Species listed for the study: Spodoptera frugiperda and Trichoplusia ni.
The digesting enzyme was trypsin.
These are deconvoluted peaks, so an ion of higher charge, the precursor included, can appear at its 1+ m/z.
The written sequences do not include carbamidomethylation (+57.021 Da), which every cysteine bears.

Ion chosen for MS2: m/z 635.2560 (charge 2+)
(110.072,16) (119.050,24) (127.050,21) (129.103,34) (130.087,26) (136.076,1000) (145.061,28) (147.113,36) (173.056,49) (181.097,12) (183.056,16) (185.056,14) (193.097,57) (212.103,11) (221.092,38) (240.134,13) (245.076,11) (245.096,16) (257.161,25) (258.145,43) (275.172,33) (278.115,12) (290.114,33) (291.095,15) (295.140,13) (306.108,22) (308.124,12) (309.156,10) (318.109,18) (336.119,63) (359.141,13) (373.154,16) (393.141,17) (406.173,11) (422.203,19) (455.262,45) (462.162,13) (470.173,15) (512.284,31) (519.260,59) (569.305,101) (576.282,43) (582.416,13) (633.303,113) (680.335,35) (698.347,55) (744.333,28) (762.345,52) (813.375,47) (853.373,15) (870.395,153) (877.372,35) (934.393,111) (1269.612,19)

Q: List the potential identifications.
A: DGYGDEGGPM[Oxidation]QK
Confidence in the match: secure, 99%

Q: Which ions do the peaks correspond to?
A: 147.113 [y1 +K], 275.172 [y2 +Q], 422.203 [y3 +M[Oxidation]], 519.260 [y4 +P], 576.282 [y5 +G], 633.303 [y6 +G], 762.345 [y7 +E], 877.372 [y8 +D], 934.393 [y9 +G], 173.056 [b2 +DG], 336.119 [b3 +Y], 393.141 [b4 +G], 129.103 [y1-18], 130.087 [y1-17], 257.161 [y2-18], 258.145 [y2-17], 455.262 [y4-64], 512.284 [y5-64], 569.305 [y6-64], 698.347 [y7-64], 744.333 [y7-18], 813.375 [y8-64], 870.395 [y9-64], 318.109 [b3-18], 145.061 [a2], 308.124 [a3], 193.097 [GY-28 internal], 212.103 [GGP internal], 221.092 [GY internal], 245.076 [DE internal], 245.096 [PM[Oxidation] internal], 278.115 [GYG internal], 359.141 [GGPM[Oxidation] internal], 373.154 [PM[Oxidation]Q internal], 136.076 [immonium Y]

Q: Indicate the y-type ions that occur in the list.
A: y1, y2, y3, y4, y5, y6, y7, y8 and y9.

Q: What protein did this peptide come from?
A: SFRICE_001523 (SFRICE_001523, A0A2H1VGH6, Spodoptera frugiperda), residues 4 to 15 (not unique: other genes encoding it, 1).